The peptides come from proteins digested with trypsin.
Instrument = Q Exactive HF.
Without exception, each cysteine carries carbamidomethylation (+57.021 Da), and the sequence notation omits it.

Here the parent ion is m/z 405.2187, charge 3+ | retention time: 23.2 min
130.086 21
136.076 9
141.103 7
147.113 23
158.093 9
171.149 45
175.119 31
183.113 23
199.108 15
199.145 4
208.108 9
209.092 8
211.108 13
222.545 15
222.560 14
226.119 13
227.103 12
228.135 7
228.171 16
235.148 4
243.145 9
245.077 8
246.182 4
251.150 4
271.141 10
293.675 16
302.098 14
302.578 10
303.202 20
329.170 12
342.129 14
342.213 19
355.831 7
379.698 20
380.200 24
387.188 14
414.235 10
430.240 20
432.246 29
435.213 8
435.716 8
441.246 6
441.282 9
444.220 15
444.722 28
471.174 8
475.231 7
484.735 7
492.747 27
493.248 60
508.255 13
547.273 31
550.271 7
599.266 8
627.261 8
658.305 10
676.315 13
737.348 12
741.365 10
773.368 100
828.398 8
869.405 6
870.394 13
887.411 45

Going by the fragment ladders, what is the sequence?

Converting the precursor at m/z 405.2187 (3+) to neutral mass gives 1212.634 Da.

y ladder as read from the C-terminus, with water plus a proton (19.018) as the base:
y1 147.113: +128.095 = K
y2 246.182: +99.069 = V
y3 303.202: +57.020 = G
y4 432.246: +129.044 = E
y5 547.273: +115.027 = D
y6 676.315: +129.042 = E
y7 773.368: +97.053 = P
y8 887.411: +114.043 = N
Step from the last y ion to MH+: 326.23 = a stretch that the mass alone does not identify

b series from the N-terminal end, starting value H+ (1.007):
b2 199.145: +198.138 = maybe V + V
b4 441.282: +242.137 = a gap that fits E + L/I, or K + N (order open)

Joining the ladders at b 199.145 and y 887.411: 128.09 = K

Together the steps give [198.138 Da]KNPEDEGVK, with each open stretch written as its mass.

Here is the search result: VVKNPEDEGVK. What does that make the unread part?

- VV: calculated 198.137, observed 198.138
The peptide's calculated mass is 1212.635 Da.

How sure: secure
Assigned peaks: y7 (773.368), y8 (887.411), a2 (171.149), y5 (547.273), y4 (432.246), y1 (147.113), y1-NH3 (130.086), y3 (303.202), int(VKN) (342.213), y2-H2O (228.171), int(PE-CO) (199.108), int(DEG) (302.098), int(PED) (342.129), y7++ (387.188), y9++ (508.255), y6 (676.315), int(PE) (227.103), y4-H2O (414.235), y6-H2O (658.305), b4 (441.282), int(KN) (243.145), int(PEDEGV) (627.261), int(ED) (245.077), int(PEDE) (471.174), int(PE-H2O) (209.092), b9++ (484.735), y8-H2O (869.405), b2 (199.145), y2 (246.182)